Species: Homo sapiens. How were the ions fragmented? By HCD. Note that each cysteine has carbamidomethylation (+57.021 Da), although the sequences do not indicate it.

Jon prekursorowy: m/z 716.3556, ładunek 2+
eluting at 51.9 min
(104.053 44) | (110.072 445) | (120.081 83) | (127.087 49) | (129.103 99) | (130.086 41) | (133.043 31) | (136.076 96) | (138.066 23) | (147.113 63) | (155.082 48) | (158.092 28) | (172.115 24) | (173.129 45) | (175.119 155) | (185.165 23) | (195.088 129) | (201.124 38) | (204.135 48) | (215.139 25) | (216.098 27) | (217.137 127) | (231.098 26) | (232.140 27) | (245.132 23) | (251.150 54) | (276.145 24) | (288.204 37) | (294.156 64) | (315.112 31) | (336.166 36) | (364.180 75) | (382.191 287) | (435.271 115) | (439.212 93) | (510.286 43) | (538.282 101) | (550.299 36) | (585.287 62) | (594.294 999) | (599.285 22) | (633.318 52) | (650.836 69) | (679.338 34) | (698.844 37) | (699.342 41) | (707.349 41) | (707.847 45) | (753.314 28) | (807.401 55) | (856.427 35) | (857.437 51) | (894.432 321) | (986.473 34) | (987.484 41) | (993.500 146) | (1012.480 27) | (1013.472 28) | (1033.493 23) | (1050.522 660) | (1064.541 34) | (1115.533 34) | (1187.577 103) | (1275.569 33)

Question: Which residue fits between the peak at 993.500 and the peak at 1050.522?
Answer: The gap comes to 57.022. The residue that fits is glycine (G), residue mass 57.021.

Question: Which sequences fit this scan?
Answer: {"MLHGVSQEDFLR": 0.99}

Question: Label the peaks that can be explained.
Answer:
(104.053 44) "immonium M" | (110.072 445) "immonium H" | (120.081 83) "immonium F" | (127.087 49) "n/a" | (129.103 99) "n/a" | (130.086 41) "n/a" | (133.043 31) "n/a" | (136.076 96) "n/a" | (138.066 23) "n/a" | (147.113 63) "n/a" | (155.082 48) "n/a" | (158.092 28) "y1-NH3+" | (172.115 24) "n/a" | (173.129 45) "n/a" | (175.119 155) "y1+" | (185.165 23) "n/a" | (195.088 129) "internal-HG" | (201.124 38) "n/a" | (204.135 48) "n/a" | (215.139 25) "n/a" | (216.098 27) "internal-SQ" | (217.137 127) "a2+" | (231.098 26) "n/a" | (232.140 27) "n/a" | (245.132 23) "b2+" | (251.150 54) "internal-LH" | (276.145 24) "n/a" | (288.204 37) "y2+" | (294.156 64) "internal-HGV" | (315.112 31) "n/a" | (336.166 36) "n/a" | (364.180 75) "b3-H2O+" | (382.191 287) "b3+" | (435.271 115) "y3+" | (439.212 93) "b4+" | (510.286 43) "a5+" | (538.282 101) "b5+" | (550.299 36) "y4+" | (585.287 62) "y10-H2O++" | (594.294 999) "y10++" | (599.285 22) "n/a" | (633.318 52) "n/a" | (650.836 69) "y11++" | (679.338 34) "y5+" | (698.844 37) "n/a" | (699.342 41) "n/a" | (707.349 41) "p-H2O++" | (707.847 45) "p-NH3++" | (753.314 28) "n/a" | (807.401 55) "y6+" | (856.427 35) "n/a" | (857.437 51) "n/a" | (894.432 321) "y7+" | (986.473 34) "n/a" | (987.484 41) "n/a" | (993.500 146) "y8+" | (1012.480 27) "n/a" | (1013.472 28) "n/a" | (1033.493 23) "y9-NH3+" | (1050.522 660) "y9+" | (1064.541 34) "n/a" | (1115.533 34) "n/a" | (1187.577 103) "y10+" | (1275.569 33) "n/a"

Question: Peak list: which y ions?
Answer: y1, y2, y3, y4, y5, y6, y7, y8, y9, y10 and y11.

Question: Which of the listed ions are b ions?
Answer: b2, b3, b4 and b5.

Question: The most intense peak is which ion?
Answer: The signal at m/z 594.294 is annotated y10++: the last 10 residues (HGVSQEDFLR), charge 2+.

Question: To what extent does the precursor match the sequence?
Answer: With a calculated m/z of 716.3561, the error comes to -0.7 ppm.